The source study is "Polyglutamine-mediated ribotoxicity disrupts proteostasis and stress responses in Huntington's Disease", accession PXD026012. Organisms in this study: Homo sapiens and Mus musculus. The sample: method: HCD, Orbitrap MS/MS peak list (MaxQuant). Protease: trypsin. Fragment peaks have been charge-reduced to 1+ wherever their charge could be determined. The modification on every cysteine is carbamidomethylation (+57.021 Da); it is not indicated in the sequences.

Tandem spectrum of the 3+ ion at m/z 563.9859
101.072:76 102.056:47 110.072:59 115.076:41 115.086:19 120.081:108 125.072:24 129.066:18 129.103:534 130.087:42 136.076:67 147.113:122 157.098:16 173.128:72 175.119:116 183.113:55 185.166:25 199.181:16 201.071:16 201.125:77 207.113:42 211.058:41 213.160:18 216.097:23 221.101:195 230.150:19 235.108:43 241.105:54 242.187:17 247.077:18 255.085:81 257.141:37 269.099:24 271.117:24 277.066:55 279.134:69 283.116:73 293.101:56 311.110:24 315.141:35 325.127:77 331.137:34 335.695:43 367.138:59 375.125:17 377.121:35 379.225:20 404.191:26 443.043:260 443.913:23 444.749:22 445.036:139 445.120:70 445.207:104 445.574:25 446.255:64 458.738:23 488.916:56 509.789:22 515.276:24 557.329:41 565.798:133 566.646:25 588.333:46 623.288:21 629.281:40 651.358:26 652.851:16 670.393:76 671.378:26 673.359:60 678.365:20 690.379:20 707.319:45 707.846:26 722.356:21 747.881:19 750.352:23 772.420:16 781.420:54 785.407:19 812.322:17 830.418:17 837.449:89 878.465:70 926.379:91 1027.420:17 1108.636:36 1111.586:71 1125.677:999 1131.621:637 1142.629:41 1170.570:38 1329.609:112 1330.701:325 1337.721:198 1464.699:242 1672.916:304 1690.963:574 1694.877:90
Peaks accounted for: y1 147.113; y5 557.329; y6 671.378; y7 785.407; y14++ 781.420; b12++ 651.358; b14++ 772.420; y1-H2O 129.103; y1-NH3 130.087; b2-NH3 183.113; imm(E) 102.056; imm(H) 110.072
Possible peptides:
1. KAIRGHLENNPALEK 90%
Modifications: none; Chemical formula: C73H124N24O22; Backbone bonds with an ion: 6 of 14; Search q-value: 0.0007; Measured neutral mass: 1688.936 Da